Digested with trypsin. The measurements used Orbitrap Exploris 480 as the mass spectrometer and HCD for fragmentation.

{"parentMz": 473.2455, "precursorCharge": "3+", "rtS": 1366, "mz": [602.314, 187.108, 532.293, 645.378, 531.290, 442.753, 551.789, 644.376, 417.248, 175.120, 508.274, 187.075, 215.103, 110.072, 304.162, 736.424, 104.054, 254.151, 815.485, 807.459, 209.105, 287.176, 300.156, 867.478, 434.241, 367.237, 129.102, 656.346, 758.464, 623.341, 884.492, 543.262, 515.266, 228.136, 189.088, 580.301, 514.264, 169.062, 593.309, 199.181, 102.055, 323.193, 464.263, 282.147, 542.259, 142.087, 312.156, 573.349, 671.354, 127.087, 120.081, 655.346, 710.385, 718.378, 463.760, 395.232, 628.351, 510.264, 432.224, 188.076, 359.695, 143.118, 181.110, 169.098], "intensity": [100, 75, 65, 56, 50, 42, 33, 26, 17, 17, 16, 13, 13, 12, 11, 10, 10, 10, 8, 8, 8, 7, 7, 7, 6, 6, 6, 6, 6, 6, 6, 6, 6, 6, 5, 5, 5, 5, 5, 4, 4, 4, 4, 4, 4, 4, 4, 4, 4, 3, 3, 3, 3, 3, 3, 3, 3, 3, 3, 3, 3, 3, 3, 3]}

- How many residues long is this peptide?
  It contains 12 residues.

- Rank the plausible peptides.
  #1 DVTSMPVDELRR, almost certain, 99%

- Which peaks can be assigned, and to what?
  102.055: E immonium
104.054: M immonium
175.120: y1+
187.108: a2+
189.088: TS internal
215.103: b2+
287.176: y4++
312.156: PVD internal
434.241: y7-NH3++
442.753: y7++
508.274: y8++
514.264: DELR internal
551.789: y9++
573.349: y4+
593.309: y10-H2O++
602.314: y10++
671.354: y5-NH3+
710.385: PVDELR internal
867.478: y7-NH3+
884.492: y7+
Likely co-fragmented peptide: EGIINIER (2+), giving b3+ 300.156, y2+ 304.162, y3+ 417.248, y4+ 531.290, y5+ 644.376